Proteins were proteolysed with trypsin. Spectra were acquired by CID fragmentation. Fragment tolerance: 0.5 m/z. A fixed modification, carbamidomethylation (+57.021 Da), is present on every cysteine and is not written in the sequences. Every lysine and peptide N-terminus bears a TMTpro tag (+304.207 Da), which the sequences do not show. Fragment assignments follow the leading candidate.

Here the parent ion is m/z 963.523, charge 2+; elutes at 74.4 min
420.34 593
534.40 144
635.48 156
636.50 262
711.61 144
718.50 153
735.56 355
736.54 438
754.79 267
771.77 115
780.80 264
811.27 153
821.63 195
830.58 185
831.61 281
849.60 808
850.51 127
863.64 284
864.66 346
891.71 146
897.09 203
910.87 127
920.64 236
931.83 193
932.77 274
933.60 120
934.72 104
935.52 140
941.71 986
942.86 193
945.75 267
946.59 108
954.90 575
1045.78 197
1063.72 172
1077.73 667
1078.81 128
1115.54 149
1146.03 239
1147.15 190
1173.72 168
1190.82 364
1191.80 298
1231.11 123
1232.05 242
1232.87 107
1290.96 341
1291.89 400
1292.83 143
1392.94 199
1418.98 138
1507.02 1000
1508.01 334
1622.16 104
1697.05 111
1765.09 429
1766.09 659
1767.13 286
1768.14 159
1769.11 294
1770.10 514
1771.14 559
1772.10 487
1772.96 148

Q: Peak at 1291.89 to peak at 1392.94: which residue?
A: For a gap of 101.05, the match is threonine (T), with residue mass 101.05.

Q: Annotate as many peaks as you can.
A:
420.34	b1
534.40	b2
635.48	b3
636.50	y5
718.50	b4-H2O or y6-NH3
735.56	y6
736.54	b4
821.63	a5
831.61	b5-H2O
849.60	b5
850.51	b5 isotope
863.64	y7
945.75	b6-NH3
954.90	precursor-H2O²⁺
1045.78	b7-H2O
1063.72	b7
1077.73	y9
1078.81	y9 isotope
1173.72	b8-H2O or y10-NH3
1190.82	y10
1290.96	b9
1291.89	y11
1292.83	y11 isotope
1392.94	y12
1418.98	b10
1507.02	y13
1508.01	y13 isotope

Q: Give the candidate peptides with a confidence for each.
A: DNTTLLTQVQTTMR (0.99)

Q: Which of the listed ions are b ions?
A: b1, b2, b3, b4, b5, b7, b9 and b10.

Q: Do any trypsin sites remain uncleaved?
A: None.

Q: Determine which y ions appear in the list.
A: y5, y6, y7, y9, y10, y11, y12 and y13.

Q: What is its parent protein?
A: Dynactin subunit 2 (DCTN2, Q13561), residues 366 to 379.